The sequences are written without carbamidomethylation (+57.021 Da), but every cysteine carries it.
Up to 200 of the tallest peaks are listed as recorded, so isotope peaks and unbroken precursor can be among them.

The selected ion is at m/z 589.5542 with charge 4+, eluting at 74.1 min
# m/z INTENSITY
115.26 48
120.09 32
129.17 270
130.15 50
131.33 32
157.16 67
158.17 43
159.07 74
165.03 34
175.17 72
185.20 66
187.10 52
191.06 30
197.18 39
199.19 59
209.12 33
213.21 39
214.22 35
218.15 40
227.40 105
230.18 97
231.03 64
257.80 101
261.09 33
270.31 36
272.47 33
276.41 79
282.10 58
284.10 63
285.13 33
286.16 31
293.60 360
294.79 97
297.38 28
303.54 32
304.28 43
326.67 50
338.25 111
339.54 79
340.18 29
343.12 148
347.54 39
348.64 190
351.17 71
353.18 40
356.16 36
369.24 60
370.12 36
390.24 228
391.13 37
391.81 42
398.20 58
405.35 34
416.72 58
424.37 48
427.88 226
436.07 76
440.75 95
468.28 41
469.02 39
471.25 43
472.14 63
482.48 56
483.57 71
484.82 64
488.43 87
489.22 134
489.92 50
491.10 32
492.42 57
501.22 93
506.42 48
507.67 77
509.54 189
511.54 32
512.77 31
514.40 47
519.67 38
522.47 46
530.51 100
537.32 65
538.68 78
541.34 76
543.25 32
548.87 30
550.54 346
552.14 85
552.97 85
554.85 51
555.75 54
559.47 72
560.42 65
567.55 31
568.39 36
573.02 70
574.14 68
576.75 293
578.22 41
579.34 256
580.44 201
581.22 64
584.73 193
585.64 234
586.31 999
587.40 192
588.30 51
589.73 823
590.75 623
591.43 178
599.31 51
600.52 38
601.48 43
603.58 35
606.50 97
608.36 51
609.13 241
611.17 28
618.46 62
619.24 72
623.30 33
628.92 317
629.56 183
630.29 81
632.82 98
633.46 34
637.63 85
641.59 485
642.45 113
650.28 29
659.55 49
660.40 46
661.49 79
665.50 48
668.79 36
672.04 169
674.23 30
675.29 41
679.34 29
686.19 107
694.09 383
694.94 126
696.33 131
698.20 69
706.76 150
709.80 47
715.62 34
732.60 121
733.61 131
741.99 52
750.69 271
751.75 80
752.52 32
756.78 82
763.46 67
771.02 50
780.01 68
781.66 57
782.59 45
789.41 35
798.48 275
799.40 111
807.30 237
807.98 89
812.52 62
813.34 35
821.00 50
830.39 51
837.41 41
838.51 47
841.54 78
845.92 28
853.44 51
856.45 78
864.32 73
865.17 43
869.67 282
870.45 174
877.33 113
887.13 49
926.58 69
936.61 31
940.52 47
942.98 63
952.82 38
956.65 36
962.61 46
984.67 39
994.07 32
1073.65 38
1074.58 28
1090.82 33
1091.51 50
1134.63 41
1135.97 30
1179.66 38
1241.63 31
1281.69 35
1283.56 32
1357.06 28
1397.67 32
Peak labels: 120.09 is immonium F | 159.07 is b1 | 175.17 is y1 | 230.18 is b2 | 293.60 is y5^2 | 343.12 is b3 | 390.24 is y3 | 391.13 is y3 isotope | 489.22 is y4 | 509.54 is y13^3 | 586.31 is y5 | 587.40 is y5 isotope | 606.50 is b10^2 | 628.92 is y16^3 | 641.59 is y11^2 | 672.04 is y17^3 | 798.48 is y7 | 799.40 is y7 isotope | 830.39 is b7 | 869.67 is y15^2 | 926.58 is y8 | 1073.65 is y9 | 1281.69 is y11
What it could be:
1. (carb)-DAIKFPDMIHAFKPDPVTNR - 85%
Mods: carbamylation on the N-terminus
Bonds covered: 15 of 19
Source protein: Catalase (katA, A0A1S1NVM4)
Position in protein: 143-162
Precursor neutral mass: 2354.188 Da
Residues whose order the peaks leave open: P6-D7, M8-I9, P14-D15, T18-N19

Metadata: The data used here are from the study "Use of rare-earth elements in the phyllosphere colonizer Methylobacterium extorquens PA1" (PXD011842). Organism of origin: Methylorubrum extorquens PA1. The sample: strain: PA1; material: bacterial cells. Proteolytic enzyme: trypsin. Precursors were fragmented using HCD; instrument: Orbitrap Fusion. Low-resolution MS/MS; allow 0.5 m/z on fragment masses.